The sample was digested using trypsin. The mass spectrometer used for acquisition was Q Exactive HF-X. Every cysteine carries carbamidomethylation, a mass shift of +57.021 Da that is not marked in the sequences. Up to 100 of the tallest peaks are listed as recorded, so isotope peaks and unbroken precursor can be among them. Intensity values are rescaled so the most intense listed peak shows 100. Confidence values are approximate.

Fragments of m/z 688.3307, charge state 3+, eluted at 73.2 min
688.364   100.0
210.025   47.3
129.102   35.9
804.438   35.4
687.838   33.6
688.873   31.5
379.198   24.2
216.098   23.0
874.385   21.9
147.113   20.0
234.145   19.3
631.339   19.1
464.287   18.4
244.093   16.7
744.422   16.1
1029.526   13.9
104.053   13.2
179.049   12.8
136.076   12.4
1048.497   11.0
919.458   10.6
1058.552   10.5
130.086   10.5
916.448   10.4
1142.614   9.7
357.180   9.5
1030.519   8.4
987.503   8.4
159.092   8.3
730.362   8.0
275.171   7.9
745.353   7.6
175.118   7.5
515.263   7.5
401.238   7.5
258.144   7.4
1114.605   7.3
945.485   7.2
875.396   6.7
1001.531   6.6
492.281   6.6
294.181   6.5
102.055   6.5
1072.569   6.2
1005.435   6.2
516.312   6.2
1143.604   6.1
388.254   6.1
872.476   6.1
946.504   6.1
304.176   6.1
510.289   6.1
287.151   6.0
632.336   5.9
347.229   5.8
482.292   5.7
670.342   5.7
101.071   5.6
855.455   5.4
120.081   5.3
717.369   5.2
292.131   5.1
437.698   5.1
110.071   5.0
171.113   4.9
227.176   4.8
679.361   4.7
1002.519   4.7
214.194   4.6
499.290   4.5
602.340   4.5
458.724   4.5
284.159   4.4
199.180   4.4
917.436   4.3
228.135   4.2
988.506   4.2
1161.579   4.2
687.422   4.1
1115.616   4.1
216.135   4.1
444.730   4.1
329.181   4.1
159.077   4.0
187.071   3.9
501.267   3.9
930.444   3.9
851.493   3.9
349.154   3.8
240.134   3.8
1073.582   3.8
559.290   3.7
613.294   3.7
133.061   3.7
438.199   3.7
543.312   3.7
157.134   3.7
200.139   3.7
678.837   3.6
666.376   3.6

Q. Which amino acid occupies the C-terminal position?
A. Lysine (K)

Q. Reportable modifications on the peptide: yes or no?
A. No modifications to list.

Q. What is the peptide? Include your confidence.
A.
1. KTQDASNEMADQIDQLQK (99%)

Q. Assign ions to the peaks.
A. 147.113 = y1, 275.171 = y2, 388.254 = y3, 516.312 = y4, 631.339 = y5, 744.422 = y6, 872.476 = y7, 987.503 = y8, 1058.552 = y9, 917.436 = y16++, 745.353 = b7, 874.385 = b8, 437.698 = b8++, 1005.435 = b9, 129.102 = y1-H2O, 130.086 = y1-NH3, 258.144 = y2-NH3, 499.290 = y4-NH3, 855.455 = y7-NH3, 613.294 = b6-H2O, 101.071 = imm Q, 102.055 = imm E, 104.053 = imm M, 438.199 = b8++ isotope, 875.396 = b8 isotope, 988.506 = y8 isotope

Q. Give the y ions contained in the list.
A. y1, y2, y3, y4, y5, y6, y7, y8, y9 and y16.

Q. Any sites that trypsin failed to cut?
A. n = 1; after K1.

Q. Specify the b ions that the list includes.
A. b7, b8 and b9.